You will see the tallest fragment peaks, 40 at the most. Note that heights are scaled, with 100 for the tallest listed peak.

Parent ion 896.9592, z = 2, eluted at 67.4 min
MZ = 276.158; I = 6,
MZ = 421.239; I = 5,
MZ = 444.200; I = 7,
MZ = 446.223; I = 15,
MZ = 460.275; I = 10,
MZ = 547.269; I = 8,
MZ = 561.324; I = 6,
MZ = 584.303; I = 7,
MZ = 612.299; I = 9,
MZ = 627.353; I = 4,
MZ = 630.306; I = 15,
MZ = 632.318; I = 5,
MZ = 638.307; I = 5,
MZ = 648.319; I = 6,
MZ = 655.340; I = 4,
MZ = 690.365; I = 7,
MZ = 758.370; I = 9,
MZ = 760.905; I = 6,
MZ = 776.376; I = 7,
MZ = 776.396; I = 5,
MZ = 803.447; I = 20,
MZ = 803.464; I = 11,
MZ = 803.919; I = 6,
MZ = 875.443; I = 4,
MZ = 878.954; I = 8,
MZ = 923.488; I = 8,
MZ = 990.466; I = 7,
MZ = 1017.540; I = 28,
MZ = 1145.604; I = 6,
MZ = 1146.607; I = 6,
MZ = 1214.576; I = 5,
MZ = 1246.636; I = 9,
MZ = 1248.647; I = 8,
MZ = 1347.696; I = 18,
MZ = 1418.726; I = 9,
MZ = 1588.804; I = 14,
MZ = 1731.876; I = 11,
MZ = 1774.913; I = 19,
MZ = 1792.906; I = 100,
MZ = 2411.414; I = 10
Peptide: VSSTATTQDVLETLAEK (prob. 0.98)
Modifications: none
Elemental formula: C75H129N19O31
Calculated monoisotopic mass: 1791.9102 Da
Bond coverage: 11 of 16
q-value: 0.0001
Species: Bos taurus
Measured neutral mass: 1791.904 Da
Order not shown by the fragments: V1-S2, S3-T4, D9-V10, L14-A15, E16-K17
Peak identities: 276.158 -> y2, 460.275 -> y4, 561.324 -> y5, 690.365 -> y6, 803.447 -> y7, 1017.540 -> y9, 1145.604 -> y10, 1246.636 -> y11, 1347.696 -> y12, 1418.726 -> y13, 803.919 -> y15++, 446.223 -> b5, 547.269 -> b6, 648.319 -> b7, 776.376 -> b8, 990.466 -> b10, 1588.804 -> y15-H2O, 630.306 -> b7-H2O, 758.370 -> b8-H2O, 1214.576 -> b12-H2O, 1792.906 -> parent, 1146.607 -> y10 M+1

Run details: Organism: Bos taurus. Cleavage enzyme: trypsin. Mass spectrometer: timsTOF Pro.